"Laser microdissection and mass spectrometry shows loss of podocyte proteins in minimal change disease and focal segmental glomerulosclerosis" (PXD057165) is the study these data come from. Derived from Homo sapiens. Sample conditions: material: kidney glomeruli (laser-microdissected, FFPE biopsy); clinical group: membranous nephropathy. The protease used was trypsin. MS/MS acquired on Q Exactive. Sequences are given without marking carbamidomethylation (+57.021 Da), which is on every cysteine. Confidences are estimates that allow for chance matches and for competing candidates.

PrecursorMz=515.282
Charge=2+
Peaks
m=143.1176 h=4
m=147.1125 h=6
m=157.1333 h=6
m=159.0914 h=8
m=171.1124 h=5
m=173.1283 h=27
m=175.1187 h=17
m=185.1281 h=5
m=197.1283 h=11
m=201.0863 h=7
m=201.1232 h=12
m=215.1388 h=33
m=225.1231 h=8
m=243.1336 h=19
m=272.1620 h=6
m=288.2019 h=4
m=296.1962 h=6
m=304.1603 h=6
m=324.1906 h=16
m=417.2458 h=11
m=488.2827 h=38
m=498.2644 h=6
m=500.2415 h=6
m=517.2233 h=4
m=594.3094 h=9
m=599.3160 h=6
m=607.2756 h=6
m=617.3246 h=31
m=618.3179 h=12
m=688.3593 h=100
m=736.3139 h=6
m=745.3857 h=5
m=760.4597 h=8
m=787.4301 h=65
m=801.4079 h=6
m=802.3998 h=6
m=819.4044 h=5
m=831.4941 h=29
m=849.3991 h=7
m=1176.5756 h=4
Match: ELVAEALER - 99%
PTMs: none
Elemental formula: C44H76N12O16
Share of listed intensity explained: 66%
Bond coverage: 7 of 8
Source protein: Ras-interacting protein 1 (RASIP1, Q5U651)
Protein positions: 174-182
Neutral mass: 1028.549 Da
Residues whose order the peaks leave open: E1-L2
Ion assignments: 688.3593 [y6] | 787.4301 [y7] | 488.2827 [y4] | 215.1388 [a2] | 617.3246 [y5] | 243.1336 [b2] | 175.1187 [y1] | 324.1906 [b3-H2O] | 417.2458 [y3] | 225.1231 [b2-H2O] | 201.0863 [internal AE] | 304.1603 [y2] | 157.1333 [internal AL-CO] | 599.3160 [y5-H2O] | 171.1124 [internal VA] | 185.1281 [internal AL] | 143.1176 [internal VA-CO]